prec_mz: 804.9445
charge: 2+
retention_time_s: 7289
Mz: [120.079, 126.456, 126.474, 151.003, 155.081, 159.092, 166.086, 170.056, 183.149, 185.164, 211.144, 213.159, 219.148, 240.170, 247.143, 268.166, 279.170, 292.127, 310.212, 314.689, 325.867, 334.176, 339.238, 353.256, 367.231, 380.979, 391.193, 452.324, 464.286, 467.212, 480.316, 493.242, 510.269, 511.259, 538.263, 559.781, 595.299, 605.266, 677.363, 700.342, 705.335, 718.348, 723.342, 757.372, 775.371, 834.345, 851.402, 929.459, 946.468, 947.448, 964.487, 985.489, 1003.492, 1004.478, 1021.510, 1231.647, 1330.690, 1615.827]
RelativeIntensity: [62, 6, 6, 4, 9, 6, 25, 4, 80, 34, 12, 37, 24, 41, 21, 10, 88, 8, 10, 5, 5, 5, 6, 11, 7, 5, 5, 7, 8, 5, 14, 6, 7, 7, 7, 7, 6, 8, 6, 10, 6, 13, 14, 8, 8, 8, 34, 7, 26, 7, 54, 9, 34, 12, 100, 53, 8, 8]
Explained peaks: 166.086 y1 +F, 279.170 y2 +L, 247.143 b2 +VF, 334.176 b3 +S, 391.193 b4 +G, 538.263 b5 +F, 723.342 b7 +GQ, 851.402 b8 +Q, 964.487 b9 +L, 1021.510 b10 +G, 1231.647 b12 +PI, 705.335 b7-H2O, 946.468 b9-H2O, 1003.492 b10-H2O, 1004.478 b10-NH3, 219.148 a2, 510.269 a5, 155.081 int GP, 183.149 int PI-CO, 185.164 int IV-CO, 211.144 int PI, 213.159 int IV, 268.166 int LGP, 292.127 int FSG, 310.212 int PIV, 367.231 int GPIV, 120.079 imm(F)
Match: VFSGFGQQLGPIVLF
Conf.: 99%
PTMs: none; Formula: C79H117N17O19; Bonds covered: 11 of 14; From protein: Aldolase (SMACR_07611, A0A8S9A0F1); Residues: 215-229; Organism: Sordaria macrospora; Precursor neutral mass: 1607.874 Da

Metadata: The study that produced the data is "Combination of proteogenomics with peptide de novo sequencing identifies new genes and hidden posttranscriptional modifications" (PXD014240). Organism(s): Sordaria macrospora. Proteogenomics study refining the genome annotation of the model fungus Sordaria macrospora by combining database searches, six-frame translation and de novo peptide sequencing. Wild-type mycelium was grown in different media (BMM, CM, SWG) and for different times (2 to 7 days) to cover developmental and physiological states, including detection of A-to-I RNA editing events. Sample details: strain: R19027 (wild type); genotype: wild type; genome: PRJNA391581; material: mycelium; time: 7 days; medium: BMM liquid medium; method: trypsin digestion, pH 8. Proteolysis: trypsin.